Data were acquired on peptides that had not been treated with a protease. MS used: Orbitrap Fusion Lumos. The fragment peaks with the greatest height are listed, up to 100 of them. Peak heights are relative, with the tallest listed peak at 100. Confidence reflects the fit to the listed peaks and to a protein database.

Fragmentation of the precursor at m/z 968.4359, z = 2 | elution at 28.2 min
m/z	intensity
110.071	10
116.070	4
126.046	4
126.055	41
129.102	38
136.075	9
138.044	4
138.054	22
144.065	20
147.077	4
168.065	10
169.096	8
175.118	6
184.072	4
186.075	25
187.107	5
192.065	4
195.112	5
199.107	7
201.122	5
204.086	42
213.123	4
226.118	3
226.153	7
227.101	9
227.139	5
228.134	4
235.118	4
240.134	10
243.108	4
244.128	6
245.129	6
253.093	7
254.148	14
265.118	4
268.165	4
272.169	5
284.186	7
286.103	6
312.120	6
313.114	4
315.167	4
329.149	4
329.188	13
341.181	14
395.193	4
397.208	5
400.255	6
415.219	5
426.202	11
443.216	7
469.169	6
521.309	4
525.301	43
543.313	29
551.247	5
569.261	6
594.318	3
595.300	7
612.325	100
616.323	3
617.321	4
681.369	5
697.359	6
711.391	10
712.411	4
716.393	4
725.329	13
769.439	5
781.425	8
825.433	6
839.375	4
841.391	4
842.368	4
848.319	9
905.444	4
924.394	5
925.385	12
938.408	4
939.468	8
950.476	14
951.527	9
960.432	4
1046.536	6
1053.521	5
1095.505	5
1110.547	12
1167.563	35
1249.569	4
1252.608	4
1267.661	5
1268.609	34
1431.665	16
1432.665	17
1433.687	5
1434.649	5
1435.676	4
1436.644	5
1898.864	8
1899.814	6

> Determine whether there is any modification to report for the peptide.
No, there is none to report.

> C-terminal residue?
Arginine [R].

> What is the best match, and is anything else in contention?
GGSSSEYTGGNNNVPWGPR
Match confidence: 99%

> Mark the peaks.
612.325 (y5+); 1167.563 (y11+); 1268.609 (y12+); 1432.665 (y13+ M+1); 1431.665 (y13+); 329.188 (y3+); 1110.547 (y10+); 711.391 (y6+); 136.075 (Y immonium); 939.468 (y8+); 595.300 (y5-NH3+); 825.433 (y7+); 175.118 (y1+); 272.169 (y2+); 1053.521 (y9+); 184.072 (b3-H2O+)

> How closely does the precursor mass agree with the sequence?
Since the calculated m/z is 968.4326, the error works out to +3.4 ppm.

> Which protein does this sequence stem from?
Vigilin-like (LOC103524542, A0A3Q0IN41), residues 979 to 997.